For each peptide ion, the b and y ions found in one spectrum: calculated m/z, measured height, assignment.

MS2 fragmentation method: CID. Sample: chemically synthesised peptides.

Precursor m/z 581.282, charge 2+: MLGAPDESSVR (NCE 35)
* 175.1190(9%) "y1+"
* 245.1318(18%) "b2+"
* 274.1874(16%) "y2+"
* 289.1506(2%) "y5++"
* 302.1533(22%) "b3+"
* 361.2194(16%) "y3+"
* 373.1904(29%) "b4+"
* 395.1905(13%) "y7++"
* 430.7090(6%) "y8++"
* 448.2514(14%) "y4+"
* 459.2198(4%) "y9++"
* 470.2432(9%) "b5+"
* 515.7618(14%) "y10++"
* 585.2701(1%) "b6+"
* 692.3210(2%) "y6+"
* 714.3127(7%) "b7+"
* 789.3737(100%) "y7+"
* 801.3447(3%) "b8+"
* 860.4108(10%) "y8+"
* 888.3768(11%) "b9+"
* 917.4323(37%) "y9+"
* 987.4452(7%) "b10+"
* 1030.5164(1%) "y10+"

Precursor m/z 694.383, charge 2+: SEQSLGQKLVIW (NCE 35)
* 205.0972(13%) "y1+"
* 217.0819(1%) "b2+"
* 318.1812(50%) "y2+"
* 345.1405(2%) "b3+"
* 417.2496(2%) "y3+"
* 422.2580(1%) "y7++"
* 432.1725(3%) "b4+"
* 486.2614(8%) "b9++"
* 522.3160(8%) "y9++"
* 530.3337(2%) "y4+"
* 535.7957(45%) "b10++"
* 545.2566(7%) "b5+"
* 586.3453(4%) "y10++"
* 592.3377(57%) "b11++"
* 602.2780(2%) "b6+"
* 658.4286(8%) "y5+"
* 730.3366(6%) "b7+"
* 786.4872(2%) "y6+"
* 843.5087(17%) "y7+"
* 858.4316(4%) "b8+"
* 956.5928(4%) "y8+"
* 971.5156(10%) "b9+"
* 1043.6248(2%) "y9+"
* 1070.5841(100%) "b10+"
* 1171.6833(1%) "y10+"
* 1183.6681(44%) "b11+"

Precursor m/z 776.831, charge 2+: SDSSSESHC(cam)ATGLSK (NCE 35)
* 347.2289(20%) "y3+"
* 404.2504(16%) "y4+"
* 464.1623(5%) "b5+"
* 505.2980(31%) "y5+"
* 575.2093(9%) "b11++"
* 576.3351(43%) "y6+"
* 588.7693(10%) "y11++"
* 632.2853(6%) "y12++"
* 675.8013(100%) "y13++"
* 680.2369(8%) "b7+"
* 703.7781(12%) "b14++"
* 733.3148(55%) "y14++"
* 736.3658(90%) "y7+"
* 817.2958(21%) "b8+"
* 873.4247(25%) "y8+"
* 960.4567(66%) "y9+"
* 977.3265(24%) "b9+"
* 1048.3636(23%) "b10+"
* 1089.4994(8%) "y10+"
* 1149.4113(17%) "b11+"
* 1206.4327(10%) "b12+"
* 1406.5488(8%) "b14+"